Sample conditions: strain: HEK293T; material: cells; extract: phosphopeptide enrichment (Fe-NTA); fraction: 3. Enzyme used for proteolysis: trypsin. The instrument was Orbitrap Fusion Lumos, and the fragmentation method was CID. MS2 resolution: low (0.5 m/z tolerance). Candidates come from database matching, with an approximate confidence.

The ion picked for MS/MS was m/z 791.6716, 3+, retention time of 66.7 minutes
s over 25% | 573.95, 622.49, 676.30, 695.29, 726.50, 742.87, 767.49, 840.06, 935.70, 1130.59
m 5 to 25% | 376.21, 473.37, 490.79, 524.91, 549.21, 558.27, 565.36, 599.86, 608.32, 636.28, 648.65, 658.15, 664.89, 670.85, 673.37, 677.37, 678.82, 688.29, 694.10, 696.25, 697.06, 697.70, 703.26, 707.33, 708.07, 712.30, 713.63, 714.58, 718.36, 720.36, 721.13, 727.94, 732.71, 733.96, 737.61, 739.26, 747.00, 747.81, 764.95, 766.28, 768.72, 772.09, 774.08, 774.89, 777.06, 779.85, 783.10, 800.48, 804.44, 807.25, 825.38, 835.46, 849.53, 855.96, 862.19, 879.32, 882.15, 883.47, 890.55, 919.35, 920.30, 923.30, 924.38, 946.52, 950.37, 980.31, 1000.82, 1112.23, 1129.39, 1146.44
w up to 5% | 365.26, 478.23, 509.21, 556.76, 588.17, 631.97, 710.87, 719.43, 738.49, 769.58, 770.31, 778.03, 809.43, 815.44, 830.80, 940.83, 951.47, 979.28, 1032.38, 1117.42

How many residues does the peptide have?
Residue count: 18.

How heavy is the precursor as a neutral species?
2371.993 Da [(m/z − 1.00728) × 3].

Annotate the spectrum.
y(6) (676.30) | y(7) (862.19) | y(8) (919.35) | y(9) (1032.38) | y(10) (1129.39) | y(12)^2 (697.70) | y(15)^2 (855.96) | b(5) (923.30) | b(6) (980.31) | b(10)^2 (727.94) | b(12)^2 (849.53) | b(2)-18 (478.23) | b(5)-98 (825.38) | b(8)-98 (1146.44) | b(8)-98^2 (573.95) | b(10)-98^2 (678.82) | b(11)-98^2 (707.33) | b(12)-98^2 (800.48) | b(15)-98^2 (935.70) | y(10)^2 or b(3)-98 (565.36) | b(9)-98^2 or b(8)^2 (622.49) | y(11)^2 or y(12)-98^2 (648.65) | y(6) isotope (677.37) | y(8) isotope (920.30) | b(5) isotope (924.38)

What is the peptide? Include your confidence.
* (tmt)-EHS(ph)PYGPS(ph)PLGWPSSETR (95%)

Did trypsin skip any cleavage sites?
None.

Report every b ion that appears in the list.
b5, b6, b10 and b12.

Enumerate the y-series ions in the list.
y6, y7, y8, y9, y10, y12 and y15.